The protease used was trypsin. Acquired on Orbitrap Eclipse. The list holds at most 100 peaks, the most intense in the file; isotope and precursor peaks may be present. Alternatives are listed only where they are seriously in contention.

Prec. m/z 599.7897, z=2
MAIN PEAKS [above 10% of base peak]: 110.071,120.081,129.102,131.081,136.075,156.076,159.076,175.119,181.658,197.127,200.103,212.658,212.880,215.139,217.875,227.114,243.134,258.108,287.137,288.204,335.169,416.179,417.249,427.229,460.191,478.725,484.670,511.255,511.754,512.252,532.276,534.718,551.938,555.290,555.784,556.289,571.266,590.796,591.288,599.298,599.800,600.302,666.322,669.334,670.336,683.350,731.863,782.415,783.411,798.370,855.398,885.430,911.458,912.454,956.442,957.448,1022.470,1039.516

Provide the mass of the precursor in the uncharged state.
Computed: 1197.565 Da. Method: (m/z − 1.00728) × 2.

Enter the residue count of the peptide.
It has 12 residues.

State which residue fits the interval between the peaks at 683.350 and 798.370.
Gap of 115.020 observed, consistent with residue mass 115.027 for aspartate (D).

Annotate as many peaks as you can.
156.076,y1+
227.114,y2+
427.229,y4+
555.290,y6+
683.350,y7+
798.370,y8+
855.398,y9+
956.442,y10+
478.725,y10++
243.134,b2+
666.322,y7-NH3+
215.139,a2+
131.081,int. TG-CO
159.076,int. TG
110.071,imm(H)
556.289,y6+ M+1
957.448,y10+ M+1

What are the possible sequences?
LETGDQGASLAH
Confidence: very high
Close rivals: n/a

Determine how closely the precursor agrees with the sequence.
That is an error of +1.9 ppm, since the calculated m/z is 599.7886.